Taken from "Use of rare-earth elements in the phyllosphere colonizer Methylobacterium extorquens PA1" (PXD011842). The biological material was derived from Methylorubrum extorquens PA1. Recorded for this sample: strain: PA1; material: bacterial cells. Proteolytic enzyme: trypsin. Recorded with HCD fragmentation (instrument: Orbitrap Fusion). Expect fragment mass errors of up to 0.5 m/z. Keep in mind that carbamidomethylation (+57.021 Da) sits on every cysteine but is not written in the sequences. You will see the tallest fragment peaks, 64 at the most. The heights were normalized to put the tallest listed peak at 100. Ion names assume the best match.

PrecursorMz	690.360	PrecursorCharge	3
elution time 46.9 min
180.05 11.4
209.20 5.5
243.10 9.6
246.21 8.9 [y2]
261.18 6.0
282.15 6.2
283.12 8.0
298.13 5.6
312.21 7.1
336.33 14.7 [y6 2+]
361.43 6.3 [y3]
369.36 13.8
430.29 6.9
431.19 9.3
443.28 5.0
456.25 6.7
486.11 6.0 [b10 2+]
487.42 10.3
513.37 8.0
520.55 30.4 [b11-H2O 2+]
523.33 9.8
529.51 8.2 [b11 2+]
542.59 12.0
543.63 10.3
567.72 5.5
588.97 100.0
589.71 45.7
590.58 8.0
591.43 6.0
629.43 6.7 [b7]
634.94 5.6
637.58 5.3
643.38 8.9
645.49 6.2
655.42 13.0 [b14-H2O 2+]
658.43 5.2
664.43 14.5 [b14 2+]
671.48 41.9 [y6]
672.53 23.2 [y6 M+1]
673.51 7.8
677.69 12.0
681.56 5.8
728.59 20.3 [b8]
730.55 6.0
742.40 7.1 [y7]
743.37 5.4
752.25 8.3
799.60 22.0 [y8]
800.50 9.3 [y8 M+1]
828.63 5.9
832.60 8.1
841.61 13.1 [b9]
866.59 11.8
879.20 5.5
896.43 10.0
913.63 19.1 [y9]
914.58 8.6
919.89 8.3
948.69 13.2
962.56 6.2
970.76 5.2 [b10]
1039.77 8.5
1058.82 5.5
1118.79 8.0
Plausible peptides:
* AGLKSGDVIESVNGAPVNDAR (confidence 0.99)
Theoretical neutral mass: 2068.0549 Da
Bonds covered: 11 of 20
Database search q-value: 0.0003
Measured neutral mass: 2068.058 Da